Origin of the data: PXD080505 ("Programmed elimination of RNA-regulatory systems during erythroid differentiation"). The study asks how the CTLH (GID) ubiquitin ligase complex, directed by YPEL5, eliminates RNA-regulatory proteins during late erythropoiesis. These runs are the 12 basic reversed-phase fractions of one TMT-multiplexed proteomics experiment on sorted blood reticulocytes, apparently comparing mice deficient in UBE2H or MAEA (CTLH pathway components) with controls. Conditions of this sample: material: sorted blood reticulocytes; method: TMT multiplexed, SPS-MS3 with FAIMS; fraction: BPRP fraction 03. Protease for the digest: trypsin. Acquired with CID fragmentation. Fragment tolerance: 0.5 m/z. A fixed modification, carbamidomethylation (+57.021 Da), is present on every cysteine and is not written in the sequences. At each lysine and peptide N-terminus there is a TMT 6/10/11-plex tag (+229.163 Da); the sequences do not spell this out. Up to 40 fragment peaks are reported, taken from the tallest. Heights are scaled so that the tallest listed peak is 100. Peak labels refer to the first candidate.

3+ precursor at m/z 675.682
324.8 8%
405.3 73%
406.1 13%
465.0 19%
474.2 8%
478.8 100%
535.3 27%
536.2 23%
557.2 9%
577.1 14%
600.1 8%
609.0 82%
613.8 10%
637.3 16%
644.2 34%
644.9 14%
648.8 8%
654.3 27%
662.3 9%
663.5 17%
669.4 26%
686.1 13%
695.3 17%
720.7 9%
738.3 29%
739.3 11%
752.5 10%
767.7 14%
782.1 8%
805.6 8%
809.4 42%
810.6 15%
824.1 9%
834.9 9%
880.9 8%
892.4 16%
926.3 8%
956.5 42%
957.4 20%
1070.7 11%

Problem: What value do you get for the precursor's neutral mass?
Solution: The expression (m/z − 1.00728) × 3 evaluates to 2024.024 Da.

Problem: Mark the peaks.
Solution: y4 = 474.2, y5 = 637.3, y6 = 738.3, b3 = 557.2, b9++ = 644.2, b10++ = 695.3, b14++ = 926.3, b12-H2O++ = 824.1, y7++ or b5++ = 405.3, y8++ or b6++ = 478.8, y9++ or b7++ = 535.3, y10++ or b8++ = 609.0, y7 or b5 = 809.4, b6 or y8 = 956.5, y6 M+1 = 739.3

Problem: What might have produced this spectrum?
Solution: VVEHDFIM(+15.99)ATYLADR
Chance of being right: 99%